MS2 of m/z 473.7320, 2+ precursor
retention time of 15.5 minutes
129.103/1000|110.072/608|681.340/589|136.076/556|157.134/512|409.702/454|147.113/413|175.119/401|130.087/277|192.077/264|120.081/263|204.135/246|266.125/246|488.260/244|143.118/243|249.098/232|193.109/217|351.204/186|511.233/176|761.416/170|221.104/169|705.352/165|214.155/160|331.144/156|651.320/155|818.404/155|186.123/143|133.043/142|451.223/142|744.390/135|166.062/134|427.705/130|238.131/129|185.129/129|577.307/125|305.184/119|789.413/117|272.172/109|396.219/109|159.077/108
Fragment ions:
147.113 → y1 +K
204.135 → y2 +G
351.204 → y3 +F
511.233 → y4 +C(cam)
681.340 → y6 +GL
818.404 → y7 +H
409.702 → y7 2+
266.125 → b2 +(cam)-AH
129.103 → y1-H2O
130.087 → y1-NH3
186.123 → y2-H2O
238.131 → a2
331.144 → int(GLC(cam))
110.072 → immonium H
120.081 → immonium F
133.043 → immonium C(cam)
Sequence: (cam)-AHGLC(cam)FGK
Confidence: moderate, 80%
Measured neutral mass: 945.449 Da

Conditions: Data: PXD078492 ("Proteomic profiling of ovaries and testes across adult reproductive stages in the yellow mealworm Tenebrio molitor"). Sample: Tenebrio molitor. Recorded for this sample: material: ovary; time: 1 days post-eclosion. Proteins were cut into peptides with trypsin. MS2 spectra: HCD, acquired on Q Exactive HF.